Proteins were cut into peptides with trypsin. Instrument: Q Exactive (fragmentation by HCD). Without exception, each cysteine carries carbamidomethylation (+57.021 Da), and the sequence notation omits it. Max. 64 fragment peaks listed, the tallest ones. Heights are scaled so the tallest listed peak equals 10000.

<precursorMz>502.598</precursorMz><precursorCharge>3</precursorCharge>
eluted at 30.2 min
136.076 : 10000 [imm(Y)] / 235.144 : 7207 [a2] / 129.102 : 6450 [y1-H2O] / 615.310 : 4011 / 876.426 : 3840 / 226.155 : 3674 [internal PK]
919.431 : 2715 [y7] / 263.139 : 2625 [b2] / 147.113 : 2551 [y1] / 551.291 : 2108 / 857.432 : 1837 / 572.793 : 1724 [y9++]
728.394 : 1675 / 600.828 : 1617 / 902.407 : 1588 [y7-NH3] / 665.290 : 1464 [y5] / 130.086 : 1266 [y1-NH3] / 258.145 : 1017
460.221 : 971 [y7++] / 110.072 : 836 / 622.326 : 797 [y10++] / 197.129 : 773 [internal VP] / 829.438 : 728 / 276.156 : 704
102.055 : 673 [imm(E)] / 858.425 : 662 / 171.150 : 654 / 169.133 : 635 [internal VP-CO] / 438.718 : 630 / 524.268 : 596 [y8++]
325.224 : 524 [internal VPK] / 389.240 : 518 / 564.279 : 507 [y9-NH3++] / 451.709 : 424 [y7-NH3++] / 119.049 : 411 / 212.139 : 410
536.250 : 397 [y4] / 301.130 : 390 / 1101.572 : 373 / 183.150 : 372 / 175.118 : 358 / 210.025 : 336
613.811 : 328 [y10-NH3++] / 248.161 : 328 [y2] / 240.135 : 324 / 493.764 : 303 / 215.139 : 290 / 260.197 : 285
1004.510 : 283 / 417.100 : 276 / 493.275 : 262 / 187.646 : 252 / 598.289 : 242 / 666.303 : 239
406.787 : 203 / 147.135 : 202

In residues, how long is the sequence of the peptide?
Length: 12 residues.

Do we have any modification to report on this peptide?
Yes. Modification(s): citrullination on R7.

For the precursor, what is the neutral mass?
By the relation M = (m/z − 1.00728) × 3, M is 1504.772 Da.

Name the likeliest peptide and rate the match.
YVVPKPR[+0.9840]EQCTK (good)

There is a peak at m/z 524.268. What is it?
The signal at m/z 524.268 is annotated y8++: the last 8 residues (KPREQCTK), charge 2+.

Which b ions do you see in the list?
b2.